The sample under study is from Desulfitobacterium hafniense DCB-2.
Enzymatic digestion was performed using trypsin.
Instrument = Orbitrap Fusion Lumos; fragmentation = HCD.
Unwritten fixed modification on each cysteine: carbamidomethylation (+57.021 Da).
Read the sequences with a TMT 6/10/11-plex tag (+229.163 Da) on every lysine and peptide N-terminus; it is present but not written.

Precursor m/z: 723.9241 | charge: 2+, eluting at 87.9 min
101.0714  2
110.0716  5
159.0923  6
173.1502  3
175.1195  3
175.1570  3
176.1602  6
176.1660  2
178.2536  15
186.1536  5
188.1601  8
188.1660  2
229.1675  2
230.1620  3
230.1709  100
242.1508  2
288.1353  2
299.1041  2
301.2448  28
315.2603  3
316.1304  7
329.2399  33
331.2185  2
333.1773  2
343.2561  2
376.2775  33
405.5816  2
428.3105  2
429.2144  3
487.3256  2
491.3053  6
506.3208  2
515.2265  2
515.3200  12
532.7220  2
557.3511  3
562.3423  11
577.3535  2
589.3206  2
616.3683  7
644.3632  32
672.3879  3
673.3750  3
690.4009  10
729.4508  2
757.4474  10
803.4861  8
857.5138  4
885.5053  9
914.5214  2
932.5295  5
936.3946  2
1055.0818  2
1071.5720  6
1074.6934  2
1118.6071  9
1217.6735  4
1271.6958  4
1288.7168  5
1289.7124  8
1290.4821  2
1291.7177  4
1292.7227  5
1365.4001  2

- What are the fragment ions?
  y1	376.2775
y2	491.3053
y3	562.3423
y4	690.4009
y5	803.4861
y6	932.5295
y7	1118.6071
b1	329.2399
b2	515.3200
b3	644.3632
b4	757.4474
b5	885.5053
b7	1071.5720
y4-H2O	672.3879
y4-NH3	673.3750
y6-H2O	914.5214
a1	301.2448
a2	487.3256
a3	616.3683
a4	729.4508
a5	857.5138
internal IQ	242.1508
internal WE-CO	288.1353
internal WE	316.1304
internal WEI	429.2144
imm(Q)	101.0714
imm(W)	159.0923
cleaved tag	230.1709

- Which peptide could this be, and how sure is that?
  VWEIQADK 0.99

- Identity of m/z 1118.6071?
  Peak at m/z 1118.6071, assigned y7: the last 7 residues (WEIQADK), charge 1+.

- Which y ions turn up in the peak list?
  y1, y2, y3, y4, y5, y6 and y7.

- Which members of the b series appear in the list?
  b1, b2, b3, b4, b5 and b7.

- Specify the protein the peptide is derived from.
  Holliday junction branch migration complex subunit RuvA (ruvA, Q24UN6), residues 9 to 16.